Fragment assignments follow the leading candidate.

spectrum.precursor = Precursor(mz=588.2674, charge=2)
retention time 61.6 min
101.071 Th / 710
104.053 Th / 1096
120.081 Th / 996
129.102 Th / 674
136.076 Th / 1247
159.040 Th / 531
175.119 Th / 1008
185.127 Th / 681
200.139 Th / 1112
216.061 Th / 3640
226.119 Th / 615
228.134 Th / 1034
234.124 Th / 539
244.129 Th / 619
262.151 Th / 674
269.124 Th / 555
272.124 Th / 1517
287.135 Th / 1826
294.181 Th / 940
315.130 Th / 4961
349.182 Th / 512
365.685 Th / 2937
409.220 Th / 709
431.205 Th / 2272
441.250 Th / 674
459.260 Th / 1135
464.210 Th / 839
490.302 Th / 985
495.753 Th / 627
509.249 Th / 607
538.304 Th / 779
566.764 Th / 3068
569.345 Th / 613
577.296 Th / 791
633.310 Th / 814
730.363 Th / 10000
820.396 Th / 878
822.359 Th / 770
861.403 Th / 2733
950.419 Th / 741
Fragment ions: 175.119 [y1 +R], 262.151 [y2 +S], 409.220 [y3 +F], 633.310 [y5 +SH], 730.363 [y6 +P], 365.685 [y6 2+], 861.403 [y7 +M], 431.205 [y7 2+], 509.249 [y9 2+ +GV], 159.040 [b1 +(carb)-N(deam)], 216.061 [b2 +G], 315.130 [b3 +V], 287.135 [a3], 104.053 [imm. M], 120.081 [imm. F]
Top candidate: (carb)-N(deam)GVMPSHFSR
Est. probability: 0.99
Could also be: -
PTMs: carbamylation on the N-terminus and deamidation on N1
Calculated mass: 1174.5189 Da
Mass error: +1.1 ppm
Share of listed intensity explained: 61%
Protein's organism: Homo sapiens
Observed mass: 1174.520 Da
Residues the ladder does not order: S6-H7
Likely interfering peptide: INQGWLDSSR, charge 2, m/z 588.29; its peaks: 228.134 [b2], 349.182 [y3], 464.210 [y4], 577.296 [y5], 820.396 [y7]

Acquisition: The sample was taken from Homo sapiens. Sample details: material: cells; strain: 143B.TK- and its rho0 derivative (mixed); method: SILAC labelling, Q Exactive; silac mix: rho0 cells versus parental 143B.TK- cells. Protease: trypsin. Fragmented using HCD.